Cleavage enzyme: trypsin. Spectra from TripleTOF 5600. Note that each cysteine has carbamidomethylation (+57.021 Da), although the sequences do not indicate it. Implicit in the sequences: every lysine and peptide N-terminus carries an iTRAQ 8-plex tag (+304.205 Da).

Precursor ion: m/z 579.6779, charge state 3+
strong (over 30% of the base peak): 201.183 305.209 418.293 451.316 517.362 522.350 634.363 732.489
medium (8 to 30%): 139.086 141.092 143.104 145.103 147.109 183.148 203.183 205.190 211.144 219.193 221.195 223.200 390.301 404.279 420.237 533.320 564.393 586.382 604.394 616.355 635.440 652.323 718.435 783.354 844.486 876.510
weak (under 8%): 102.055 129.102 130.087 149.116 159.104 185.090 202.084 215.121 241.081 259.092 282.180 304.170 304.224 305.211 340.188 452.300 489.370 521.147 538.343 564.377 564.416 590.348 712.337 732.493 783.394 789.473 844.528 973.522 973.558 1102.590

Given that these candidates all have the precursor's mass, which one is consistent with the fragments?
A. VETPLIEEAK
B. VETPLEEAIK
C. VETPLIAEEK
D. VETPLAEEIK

B (VETPLEEAIK). Matching b and y ions: 5 for A, 8 for B, 4 for C and 5 for D.

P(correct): 0.99
Peak labels: 102.055 imm E, 305.211 cleaved tag, 404.279 b1, 451.316 y1, 533.320 b2, 564.393 y2, 616.355 b3-H2O, 634.363 b3, 635.440 y3, 876.510 y5-NH3, 973.558 b6, 1102.590 b7